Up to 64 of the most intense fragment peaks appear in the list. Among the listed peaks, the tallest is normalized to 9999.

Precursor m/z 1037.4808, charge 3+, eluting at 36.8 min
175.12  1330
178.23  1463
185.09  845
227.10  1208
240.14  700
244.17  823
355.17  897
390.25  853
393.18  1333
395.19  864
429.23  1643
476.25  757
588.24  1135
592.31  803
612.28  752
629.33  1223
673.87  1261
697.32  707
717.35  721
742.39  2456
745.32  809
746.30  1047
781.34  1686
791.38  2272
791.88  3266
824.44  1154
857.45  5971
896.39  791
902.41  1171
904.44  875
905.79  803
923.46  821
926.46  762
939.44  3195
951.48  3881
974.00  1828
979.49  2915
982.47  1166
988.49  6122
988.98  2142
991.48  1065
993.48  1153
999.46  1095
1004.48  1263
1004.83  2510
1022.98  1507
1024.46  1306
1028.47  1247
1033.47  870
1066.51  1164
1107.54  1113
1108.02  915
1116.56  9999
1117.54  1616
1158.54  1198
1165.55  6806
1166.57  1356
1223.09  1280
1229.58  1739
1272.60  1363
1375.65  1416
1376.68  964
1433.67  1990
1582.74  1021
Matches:
1. TSTYDNVPTSPQSQGNPAGALS[Phospho]PPASDSKR 90%
Explained intensity: 40%; Bond coverage: 9 of 29; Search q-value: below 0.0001; Species: Mus musculus
Fragment assignments:
m/z 175.12: y1
m/z 185.09: internal SP
m/z 390.25: y3
m/z 429.23: y8++
m/z 592.31: y5
m/z 717.35: y14++
m/z 742.39: y7-H2O
m/z 781.34: b7
m/z 857.45: y8
m/z 974.00: y20-H3PO4++
m/z 1004.83: prec-H3PO4+++
m/z 1022.98: y20++
m/z 1024.46: y9
m/z 1066.51: y21++
m/z 1108.02: y22-H2O++
m/z 1116.56: y23-H3PO4++
m/z 1165.55: y23++
m/z 1433.67: y14

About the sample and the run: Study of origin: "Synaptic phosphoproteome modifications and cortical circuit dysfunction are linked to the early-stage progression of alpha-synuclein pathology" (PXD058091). The sample was obtained from Mus musculus. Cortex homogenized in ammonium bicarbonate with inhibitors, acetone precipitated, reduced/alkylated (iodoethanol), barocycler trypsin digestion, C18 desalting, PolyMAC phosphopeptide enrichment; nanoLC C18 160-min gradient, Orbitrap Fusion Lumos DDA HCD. Sample conditions: strain: C57; material: sensorimotor cortex homogenate; treatment: alpha-synuclein preformed fibrils; time: 3 months post-injection; extract: phosphopeptide enrichment (PolyMAC). Protein digestion was performed with trypsin. Instrument used: Orbitrap Fusion Lumos. Fragmentation used: HCD.